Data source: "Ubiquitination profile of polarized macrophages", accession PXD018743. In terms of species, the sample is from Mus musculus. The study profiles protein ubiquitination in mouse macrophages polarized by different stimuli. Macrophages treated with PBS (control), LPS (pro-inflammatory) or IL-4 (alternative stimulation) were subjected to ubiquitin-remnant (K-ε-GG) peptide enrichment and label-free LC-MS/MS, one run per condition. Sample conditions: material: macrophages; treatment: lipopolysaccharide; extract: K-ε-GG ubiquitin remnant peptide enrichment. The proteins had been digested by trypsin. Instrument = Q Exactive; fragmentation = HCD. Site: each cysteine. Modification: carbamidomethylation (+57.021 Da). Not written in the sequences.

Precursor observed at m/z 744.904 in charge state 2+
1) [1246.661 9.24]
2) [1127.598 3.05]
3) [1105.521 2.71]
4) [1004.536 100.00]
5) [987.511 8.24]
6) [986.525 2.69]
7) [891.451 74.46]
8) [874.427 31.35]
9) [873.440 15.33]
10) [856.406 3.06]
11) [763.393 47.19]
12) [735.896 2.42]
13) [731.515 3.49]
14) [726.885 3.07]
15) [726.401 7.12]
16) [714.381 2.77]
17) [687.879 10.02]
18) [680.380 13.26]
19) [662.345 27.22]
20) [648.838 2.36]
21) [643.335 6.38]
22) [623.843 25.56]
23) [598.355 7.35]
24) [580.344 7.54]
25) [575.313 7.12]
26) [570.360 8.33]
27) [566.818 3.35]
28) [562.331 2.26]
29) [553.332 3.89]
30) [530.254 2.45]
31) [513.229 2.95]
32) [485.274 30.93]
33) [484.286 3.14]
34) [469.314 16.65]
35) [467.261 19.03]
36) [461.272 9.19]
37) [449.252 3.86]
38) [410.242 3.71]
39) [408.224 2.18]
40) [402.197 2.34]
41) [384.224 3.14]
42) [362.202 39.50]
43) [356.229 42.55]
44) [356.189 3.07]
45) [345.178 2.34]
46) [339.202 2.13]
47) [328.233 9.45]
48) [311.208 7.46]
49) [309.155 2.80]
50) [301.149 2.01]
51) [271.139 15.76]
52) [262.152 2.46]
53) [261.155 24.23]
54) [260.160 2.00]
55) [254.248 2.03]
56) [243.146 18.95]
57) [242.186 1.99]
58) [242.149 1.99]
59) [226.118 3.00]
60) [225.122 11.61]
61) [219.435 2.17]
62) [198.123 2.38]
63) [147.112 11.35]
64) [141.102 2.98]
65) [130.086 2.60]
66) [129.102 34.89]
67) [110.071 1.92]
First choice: [Acetyl]-SLK[GG]IQTSNVTNK
Match probability: 0.99
Formula: C62H109N19O23
Theoretical neutral mass: 1487.7944 Da
Cleavages seen: 11 of 11
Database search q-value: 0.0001
Source protein: RNA-binding protein Raly (Raly, Q64012)
Location: 2-13
Neutral mass: 1487.793 Da
Residues the ladder does not order: none
Annotation: {"1004.536": "y9", "891.451": "y8", "763.393": "y7", "356.229": "internal-LK[GG]", "362.202": "y3", "129.102": "y1-H2O", "874.427": "y8-NH3", "485.274": "b3", "662.345": "y6", "623.843": "y10++", "261.155": "y2", "467.261": "b3-H2O", "243.146": "y2-H2O", "469.314": "internal-LK[GG]I", "873.440": "y8-H2O", "680.380": "y11++", "225.122": "b2-H2O", "147.112": "y1", "328.233": "internal-LK[GG]-CO", "1246.661": "y10", "461.272": "y4", "570.360": "a4", "987.511": "y9-NH3", "580.344": "b4-H2O", "598.355": "b4", "575.313": "y5", "484.286": "internal-K[GG]IQ", "1127.598": "b9", "986.525": "y9-H2O", "130.086": "y1-NH3", "735.896": "p-H2O++", "345.178": "y3-NH3", "402.197": "internal-TSNV", "301.149": "internal-SNV", "242.149": "internal-IQ"}